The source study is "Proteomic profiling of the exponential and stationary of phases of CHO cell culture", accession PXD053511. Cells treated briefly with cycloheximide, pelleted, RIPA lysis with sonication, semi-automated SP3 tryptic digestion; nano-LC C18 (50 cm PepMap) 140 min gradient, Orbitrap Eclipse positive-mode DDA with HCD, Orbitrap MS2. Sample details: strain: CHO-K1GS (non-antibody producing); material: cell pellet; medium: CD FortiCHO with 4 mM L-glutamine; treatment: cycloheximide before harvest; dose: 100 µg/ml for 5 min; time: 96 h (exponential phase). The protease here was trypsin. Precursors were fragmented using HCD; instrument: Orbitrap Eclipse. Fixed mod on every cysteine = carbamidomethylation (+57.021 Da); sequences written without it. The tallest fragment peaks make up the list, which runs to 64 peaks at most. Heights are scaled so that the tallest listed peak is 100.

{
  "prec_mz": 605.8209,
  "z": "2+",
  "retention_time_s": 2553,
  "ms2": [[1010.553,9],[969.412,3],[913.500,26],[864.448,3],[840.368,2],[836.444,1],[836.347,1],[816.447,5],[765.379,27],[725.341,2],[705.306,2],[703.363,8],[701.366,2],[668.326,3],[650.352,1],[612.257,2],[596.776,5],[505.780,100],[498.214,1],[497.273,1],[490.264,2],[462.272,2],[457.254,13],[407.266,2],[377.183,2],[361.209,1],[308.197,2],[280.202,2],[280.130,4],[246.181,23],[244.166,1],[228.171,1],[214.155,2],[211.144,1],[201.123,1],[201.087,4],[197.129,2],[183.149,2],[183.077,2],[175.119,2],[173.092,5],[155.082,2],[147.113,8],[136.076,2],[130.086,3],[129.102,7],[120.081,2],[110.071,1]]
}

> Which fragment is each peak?
147.113 (y(1)), 246.181 (y(2)), 361.209 (y(3)), 703.363 (y(6)), 816.447 (y(7)), 913.500 (y(8)), 457.254 (y(8)++), 1010.553 (y(9)), 505.780 (y(9)++), 201.087 (b(2)), 129.102 (y(1)-H2O), 130.086 (y(1)-NH3), 228.171 (y(2)-H2O), 183.077 (b(2)-H2O), 280.130 (b(3)-H2O), 377.183 (b(4)-H2O), 490.264 (b(5)-H2O), 173.092 (a(2)), 183.149 (PL-CO internal), 211.144 (PL internal), 308.197 (PPL internal), 407.266 (PPLV internal), 650.352 (PPLVNE internal), 668.326 (PLVNED internal)

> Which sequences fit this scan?
1) EAPPLVNEDVK 99%

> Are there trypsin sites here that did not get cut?
No.

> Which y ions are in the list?
y1, y2, y3, y6, y7, y8 and y9.

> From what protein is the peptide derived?
Dolichyl-diphosphooligosaccharide--protein glycosyltransferase subunit 1 (Rpn1, G3HID0), residues 29 to 39.